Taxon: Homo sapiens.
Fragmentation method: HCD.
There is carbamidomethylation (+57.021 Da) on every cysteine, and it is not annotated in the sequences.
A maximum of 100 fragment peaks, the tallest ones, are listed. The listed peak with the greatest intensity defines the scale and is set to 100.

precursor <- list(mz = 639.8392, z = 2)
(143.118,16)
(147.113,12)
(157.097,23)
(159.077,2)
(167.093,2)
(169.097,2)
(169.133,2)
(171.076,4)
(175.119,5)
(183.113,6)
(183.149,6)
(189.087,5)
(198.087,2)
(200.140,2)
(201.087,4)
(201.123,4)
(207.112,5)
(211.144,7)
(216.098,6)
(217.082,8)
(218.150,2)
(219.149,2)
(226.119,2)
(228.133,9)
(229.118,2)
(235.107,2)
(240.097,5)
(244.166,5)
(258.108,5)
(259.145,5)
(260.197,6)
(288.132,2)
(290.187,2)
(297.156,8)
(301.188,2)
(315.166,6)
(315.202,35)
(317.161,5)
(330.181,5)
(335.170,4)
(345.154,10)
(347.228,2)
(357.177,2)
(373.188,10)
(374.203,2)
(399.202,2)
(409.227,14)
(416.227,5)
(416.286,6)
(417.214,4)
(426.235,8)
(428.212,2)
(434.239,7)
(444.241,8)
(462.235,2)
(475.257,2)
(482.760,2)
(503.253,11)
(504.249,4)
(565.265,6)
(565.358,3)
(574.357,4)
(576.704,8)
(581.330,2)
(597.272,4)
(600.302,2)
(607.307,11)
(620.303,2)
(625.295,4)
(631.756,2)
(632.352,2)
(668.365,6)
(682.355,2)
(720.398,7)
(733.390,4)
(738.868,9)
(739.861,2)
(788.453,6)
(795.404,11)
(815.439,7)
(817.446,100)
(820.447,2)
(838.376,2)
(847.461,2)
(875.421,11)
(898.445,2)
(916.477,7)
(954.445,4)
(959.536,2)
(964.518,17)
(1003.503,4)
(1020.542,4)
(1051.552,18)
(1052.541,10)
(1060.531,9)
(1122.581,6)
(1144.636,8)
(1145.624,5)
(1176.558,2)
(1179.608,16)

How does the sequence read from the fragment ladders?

Precursor at m/z 639.8392 and 2+, hence neutral mass 1277.664 Da.

From the C-terminus, the y series, with water plus one proton (19.018) as its origin:
y1 147.113: +128.095 = K
y2 218.150: +71.037 = A
y3 315.202: +97.052 = P
y4 444.241: +129.039 = E
y5 607.307: +163.066 = Y
y6 720.398: +113.091 = L/I
y7 817.446: +97.048 = P
y8 964.518: +147.072 = F
y9 1051.552: +87.034 = S
y10 1122.581: +71.029 = A
y11 1179.608: +57.027 = G
How far from the last y ion to MH+? 99.06 = V

b ladder (N-terminus first), start = proton (1.007):
b? 157.097: +156.090 = a gap that fits R, or G + V (order open)
b? 228.133: +71.036 = A
b? 315.166: +87.033 = S
b? 462.235: +147.069 = F

Peptide matched to the spectrum: VGASFPLYEPAK, computed mass 1277.666 Da. Caveat: nothing in these steps tells L from I.

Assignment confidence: very high, 99%
Peak assignments:
m/z 147.113: y1
m/z 157.097: b2
m/z 159.077: int AS
m/z 169.097: int PA
m/z 183.149: int PL-CO
m/z 198.087: int GAS-H2O
m/z 200.140: a3
m/z 201.123: y2-NH3
m/z 207.112: int SF-CO
m/z 211.144: int PL
m/z 216.098: int GAS
m/z 218.150: y2
m/z 228.133: b3
m/z 235.107: int SF
m/z 297.156: b4-H2O
m/z 315.166: b4
m/z 315.202: y3
m/z 409.227: y7(2+)
m/z 426.235: y4-H2O
m/z 434.239: a5
m/z 444.241: y4
m/z 462.235: b5
m/z 482.760: y8(2+)
m/z 503.253: int PLYE
m/z 600.302: int PLYEP
m/z 607.307: y5
m/z 720.398: y6
m/z 817.446: y7
m/z 964.518: y8
m/z 1051.552: y9
m/z 1122.581: y10
m/z 1179.608: y11